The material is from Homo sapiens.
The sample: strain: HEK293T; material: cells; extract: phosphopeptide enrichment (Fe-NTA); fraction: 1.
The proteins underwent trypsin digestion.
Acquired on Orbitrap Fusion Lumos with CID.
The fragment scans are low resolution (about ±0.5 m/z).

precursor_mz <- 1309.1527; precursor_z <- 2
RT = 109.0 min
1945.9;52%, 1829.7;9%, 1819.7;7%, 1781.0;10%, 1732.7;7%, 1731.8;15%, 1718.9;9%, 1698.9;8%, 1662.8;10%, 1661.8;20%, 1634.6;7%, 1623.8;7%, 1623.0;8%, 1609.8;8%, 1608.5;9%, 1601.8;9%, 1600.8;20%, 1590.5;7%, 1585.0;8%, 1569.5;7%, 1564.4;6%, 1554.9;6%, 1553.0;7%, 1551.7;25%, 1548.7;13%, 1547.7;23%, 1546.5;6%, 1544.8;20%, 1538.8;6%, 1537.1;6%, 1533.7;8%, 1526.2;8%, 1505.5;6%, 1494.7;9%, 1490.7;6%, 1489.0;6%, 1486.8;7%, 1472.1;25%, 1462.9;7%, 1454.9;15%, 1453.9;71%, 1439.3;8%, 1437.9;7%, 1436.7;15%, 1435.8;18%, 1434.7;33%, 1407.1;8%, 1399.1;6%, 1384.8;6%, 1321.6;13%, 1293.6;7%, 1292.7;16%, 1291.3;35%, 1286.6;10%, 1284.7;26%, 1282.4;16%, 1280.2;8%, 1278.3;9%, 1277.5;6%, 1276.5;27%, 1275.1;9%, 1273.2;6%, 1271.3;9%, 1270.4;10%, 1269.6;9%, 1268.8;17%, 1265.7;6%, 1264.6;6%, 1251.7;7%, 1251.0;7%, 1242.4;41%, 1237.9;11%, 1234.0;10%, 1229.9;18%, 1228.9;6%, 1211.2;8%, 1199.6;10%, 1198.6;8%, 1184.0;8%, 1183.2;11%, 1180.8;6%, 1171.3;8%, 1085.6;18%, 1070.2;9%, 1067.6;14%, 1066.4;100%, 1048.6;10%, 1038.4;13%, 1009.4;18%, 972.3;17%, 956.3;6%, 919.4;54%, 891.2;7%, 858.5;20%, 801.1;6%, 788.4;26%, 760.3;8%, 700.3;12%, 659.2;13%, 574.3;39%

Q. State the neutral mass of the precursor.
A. Neutral mass = 2 × (m/z − 1.00728) = 2616.291 Da.

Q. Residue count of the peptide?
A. 20 residues.

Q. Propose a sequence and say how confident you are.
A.
1) [TMT6plex]-DSLNEMFPSAILNGTGS[Phospho]PTK[TMT6plex] - confident

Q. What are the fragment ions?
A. b7 1066.4, y13-98 1453.9, b6 919.4, b17-98 1945.9, y3 574.3, b11 1434.7, b5 788.4, y13 1551.7, b12 1547.7, y7-98 858.5, b13 1661.8, y14-98 1600.8, y9-98 1085.6, b11 M+1 1435.8, y15-98 1731.8, y13-98 M+1 1454.9, b7 M+1 1067.6, b12 M+1 1548.7, a7 1038.4, b10 1321.6, b4 659.2, y5-98 700.3, b13 M+1 1662.8, y14-98 M+1 1601.8, b14 1718.9, y15 1829.7, a5 760.3, y10-98 1198.6, y13-18 1533.7, y14 1698.9, y15-98 M+1 1732.7, b15 1819.7, y14-98^2 801.1

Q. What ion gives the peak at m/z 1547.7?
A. The peak at m/z 1547.7 is b12: the first 12 residues (DSLNEMFPSAIL), charge 1+.